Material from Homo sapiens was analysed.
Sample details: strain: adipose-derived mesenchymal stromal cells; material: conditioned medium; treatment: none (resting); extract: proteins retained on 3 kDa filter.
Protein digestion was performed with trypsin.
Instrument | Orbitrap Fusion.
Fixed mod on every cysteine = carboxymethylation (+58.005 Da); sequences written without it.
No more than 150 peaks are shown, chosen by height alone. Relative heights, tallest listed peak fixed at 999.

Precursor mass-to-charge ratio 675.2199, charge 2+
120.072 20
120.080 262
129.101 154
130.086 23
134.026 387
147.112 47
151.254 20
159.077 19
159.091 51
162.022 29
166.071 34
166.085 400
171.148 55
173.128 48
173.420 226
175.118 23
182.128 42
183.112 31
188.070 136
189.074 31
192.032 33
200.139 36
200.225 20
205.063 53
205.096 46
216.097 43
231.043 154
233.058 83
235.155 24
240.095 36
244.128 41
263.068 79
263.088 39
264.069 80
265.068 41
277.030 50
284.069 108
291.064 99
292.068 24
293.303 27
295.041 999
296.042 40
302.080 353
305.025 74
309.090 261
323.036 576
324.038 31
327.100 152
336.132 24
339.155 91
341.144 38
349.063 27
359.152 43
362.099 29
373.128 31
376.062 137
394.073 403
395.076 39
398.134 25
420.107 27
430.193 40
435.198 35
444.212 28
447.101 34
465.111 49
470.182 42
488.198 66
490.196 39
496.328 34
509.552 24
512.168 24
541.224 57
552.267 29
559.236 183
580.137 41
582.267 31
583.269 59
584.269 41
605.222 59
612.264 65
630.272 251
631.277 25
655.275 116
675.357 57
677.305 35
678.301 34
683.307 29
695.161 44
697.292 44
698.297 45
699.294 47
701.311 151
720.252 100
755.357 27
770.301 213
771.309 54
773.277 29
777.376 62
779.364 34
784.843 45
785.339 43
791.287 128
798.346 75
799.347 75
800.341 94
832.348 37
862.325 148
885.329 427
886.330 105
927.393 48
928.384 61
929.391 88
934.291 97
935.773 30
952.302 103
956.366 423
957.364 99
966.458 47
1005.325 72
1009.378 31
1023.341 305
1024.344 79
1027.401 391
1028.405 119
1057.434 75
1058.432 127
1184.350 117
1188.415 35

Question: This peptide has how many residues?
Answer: It has 11 residues.

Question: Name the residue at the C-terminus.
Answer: Phenylalanine, F.

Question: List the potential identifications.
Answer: CCAADDKEACF
How sure: 99%

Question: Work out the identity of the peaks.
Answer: y1 166.085 | y2 327.100 | y3 398.134 | y5 655.275 | y6 770.301 | y7 885.329 | y8 956.366 | y9 1027.401 | y10 1188.415 | b2 323.036 | b3 394.073 | b4 465.111 | b5 580.137 | b6 695.161 | b8 952.302 | b9 1023.341 | b9++ 512.168 | b10 1184.350 | y2-H2O 309.090 | b2-H2O 305.025 | b3-H2O 376.062 | b4-H2O 447.101 | b8-H2O 934.291 | b9-H2O 1005.325 | a1 134.026 | a2 295.041 | internal CA-CO 205.063 | internal CA 233.058 | internal DK 244.128 | internal EAC 362.099 | internal ADDK 430.193 | internal DDKE 488.198 | internal KEAC 490.196 | imm(F) 120.080 | a2 13C 296.042 | b2 13C 324.038 | b3 13C 395.076 | y6 13C 771.309 | y7 13C 886.330 | y8 13C 957.364 | b9 13C 1024.344 | y9 13C 1028.405

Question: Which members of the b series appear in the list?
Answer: b2, b3, b4, b5, b6, b8, b9 and b10.

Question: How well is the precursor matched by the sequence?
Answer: Calculated m/z 675.2202 implies an error of -0.4 ppm.

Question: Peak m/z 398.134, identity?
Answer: The m/z 398.134 peak is y3, meaning the last 3 residues (ACF), charge 1+.

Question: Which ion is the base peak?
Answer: mz=295.041; ion=a2; description=the first 2 residues (CC), charge 1+, minus CO